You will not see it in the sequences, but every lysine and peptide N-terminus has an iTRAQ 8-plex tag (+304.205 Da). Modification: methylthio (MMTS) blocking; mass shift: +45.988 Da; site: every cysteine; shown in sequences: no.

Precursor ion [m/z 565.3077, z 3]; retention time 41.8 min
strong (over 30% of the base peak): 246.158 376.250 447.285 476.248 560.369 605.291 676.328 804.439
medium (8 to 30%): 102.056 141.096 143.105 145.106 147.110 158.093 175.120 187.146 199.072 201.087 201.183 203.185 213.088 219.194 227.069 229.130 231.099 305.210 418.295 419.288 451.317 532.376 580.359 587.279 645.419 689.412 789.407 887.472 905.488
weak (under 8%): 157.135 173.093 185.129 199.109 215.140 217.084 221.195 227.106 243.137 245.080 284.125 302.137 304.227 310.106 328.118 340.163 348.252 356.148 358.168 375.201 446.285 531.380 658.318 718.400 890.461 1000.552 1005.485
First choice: AALEDTLAETEAR [0.90]
Chemical formula: C64[13C]7H120N19[15N]O27
Calculated mass: 1692.8837 Da
Precursor mass error: +10.4 ppm
Explained intensity: 79%
Bonds covered: 12 of 12
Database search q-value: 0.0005
Protein: Keratin, type I cytoskeletal 19 (KRT19, P08727)
Residues: 318-330
Species: Homo sapiens
Observed mass: 1692.901 Da
Order not shown by the fragments: none
Matched peaks:
102.056 Imm-E
157.135 int AL-CO
158.093 y1-NH3
173.093 int AE-CO
175.120 y1
185.129 int AL
187.146 int TL-CO
199.072 int DT-H2O
201.087 int AE
213.088 int ET-H2O
215.140 int TL
217.084 int DT
229.130 y2-NH3
231.099 int ET
246.158 y2
284.125 int AET-H2O
302.137 int AET
305.210 intact tag
348.252 a1
358.168 y3-NH3
375.201 y3
376.250 b1
419.288 a2
447.285 b2
476.248 y4
532.376 a3
560.369 b3
587.279 y5-H2O
605.291 y5
658.318 y6-H2O
676.328 y6
689.412 b4
789.407 y7
804.439 b5
887.472 b6-H2O
890.461 y8
905.488 b6
1000.552 b7-H2O
1005.485 y9

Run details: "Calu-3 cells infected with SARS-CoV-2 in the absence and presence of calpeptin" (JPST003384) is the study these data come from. The sample is from Homo sapiens. Experimental condition: strain: Calu-3; material: cells. Digest: trypsin. Data acquired on TripleTOF 5600.